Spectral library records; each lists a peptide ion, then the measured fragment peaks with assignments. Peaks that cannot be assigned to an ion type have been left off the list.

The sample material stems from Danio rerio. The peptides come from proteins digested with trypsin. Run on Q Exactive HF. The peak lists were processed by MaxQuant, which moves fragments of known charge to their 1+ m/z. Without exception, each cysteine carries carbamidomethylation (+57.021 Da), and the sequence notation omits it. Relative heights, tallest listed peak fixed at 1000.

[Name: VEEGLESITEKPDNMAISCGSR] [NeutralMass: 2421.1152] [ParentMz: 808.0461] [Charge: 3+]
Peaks
[175.119, 69] [y1]
[201.124, 348] [a2]
[215.140, 50] [int(IT)]
[229.119, 326] [b2]
[243.134, 56] [int(LE)]
[272.162, 66] [int(AIS)]
[300.156, 55] [int(EGL)]
[566.234, 164] [y5]
[679.322, 155] [y6]
[750.358, 195] [y7]
[995.446, 95] [y9]
[1089.004, 58] [y20-NH3²⁺]
[1207.521, 1000] [y11]
[1335.609, 279] [y12]
[1565.707, 200] [y14]
[1678.792, 117] [y15]
[1765.828, 429] [y16]
[1894.858, 420] [y17]
[2007.961, 98] [y18]
[2064.973, 346] [y19]
[2194.020, 302] [y20]
//
Confidence in the match: confident, 99%